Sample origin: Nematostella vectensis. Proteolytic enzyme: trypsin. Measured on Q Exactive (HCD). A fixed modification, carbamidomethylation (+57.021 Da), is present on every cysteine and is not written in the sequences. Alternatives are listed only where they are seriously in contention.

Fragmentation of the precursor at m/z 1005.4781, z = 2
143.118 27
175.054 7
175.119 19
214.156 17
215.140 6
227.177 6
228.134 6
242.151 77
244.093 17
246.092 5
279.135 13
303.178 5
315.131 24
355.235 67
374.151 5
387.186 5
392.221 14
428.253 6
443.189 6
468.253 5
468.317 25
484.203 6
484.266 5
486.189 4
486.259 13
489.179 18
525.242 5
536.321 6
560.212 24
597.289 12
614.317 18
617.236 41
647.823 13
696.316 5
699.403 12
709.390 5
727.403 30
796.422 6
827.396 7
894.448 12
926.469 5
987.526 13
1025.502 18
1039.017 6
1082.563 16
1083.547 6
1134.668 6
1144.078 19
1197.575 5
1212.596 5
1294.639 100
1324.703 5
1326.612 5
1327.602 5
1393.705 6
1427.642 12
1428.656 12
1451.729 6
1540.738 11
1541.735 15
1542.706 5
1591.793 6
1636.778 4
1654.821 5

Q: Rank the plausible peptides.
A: [Carbamyl]-MAQDAGVPDGVVNCIHGAR, probability 0.90

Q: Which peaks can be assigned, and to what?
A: y1 at 175.119, y3 at 303.178, y7 at 827.396, y8 at 926.469, y10 at 1082.563, y11 at 1197.575, y12 at 1294.639, y12^2+ at 647.823, y13 at 1393.705, y16 at 1636.778, b1 at 175.054, b2 at 246.092, b3 at 374.151, b4 at 489.179, b5 at 560.212, b6 at 617.236, int. AGV at 228.134, int. DAG at 244.093, int. AQD at 315.131

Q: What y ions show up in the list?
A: y1, y3, y7, y8, y10, y11, y12, y13 and y16.